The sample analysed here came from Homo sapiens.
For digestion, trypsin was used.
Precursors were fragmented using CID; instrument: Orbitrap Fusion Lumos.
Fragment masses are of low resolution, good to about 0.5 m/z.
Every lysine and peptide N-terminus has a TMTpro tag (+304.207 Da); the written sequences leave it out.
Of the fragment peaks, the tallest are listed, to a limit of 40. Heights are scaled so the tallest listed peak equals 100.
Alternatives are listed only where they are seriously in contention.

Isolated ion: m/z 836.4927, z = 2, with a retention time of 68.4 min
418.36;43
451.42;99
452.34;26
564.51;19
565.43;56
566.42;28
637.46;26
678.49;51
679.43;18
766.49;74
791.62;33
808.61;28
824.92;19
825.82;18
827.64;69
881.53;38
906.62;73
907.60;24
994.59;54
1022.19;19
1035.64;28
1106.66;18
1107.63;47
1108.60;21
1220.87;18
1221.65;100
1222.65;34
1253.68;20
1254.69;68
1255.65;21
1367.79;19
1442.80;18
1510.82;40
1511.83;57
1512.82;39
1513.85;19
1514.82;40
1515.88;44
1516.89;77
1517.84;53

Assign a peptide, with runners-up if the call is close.
  LFILDEADK - 0.99

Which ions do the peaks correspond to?
451.42: y1+; 566.42: y2+; 637.46: y3+; 766.49: y4+; 881.53: y5+; 994.59: y6+; 1107.63: y7+; 1254.69: y8+; 418.36: b1+; 565.43: b2+; 678.49: b3+; 791.62: b4+; 906.62: b5+; 1035.64: b6+; 1106.66: b7+; 1221.65: b8+; 827.64: prec-H2O++; 452.34: y1+ isotope; 679.43: b3+ isotope; 907.60: b5+ isotope; 1108.60: y7+ isotope; 1222.65: b8+ isotope; 1255.65: y8+ isotope

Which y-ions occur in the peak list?
y1, y2, y3, y4, y5, y6, y7 and y8.

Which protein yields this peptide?
Probable ATP-dependent RNA helicase DDX20 (DDX20, Q9UHI6), residues 207 to 215.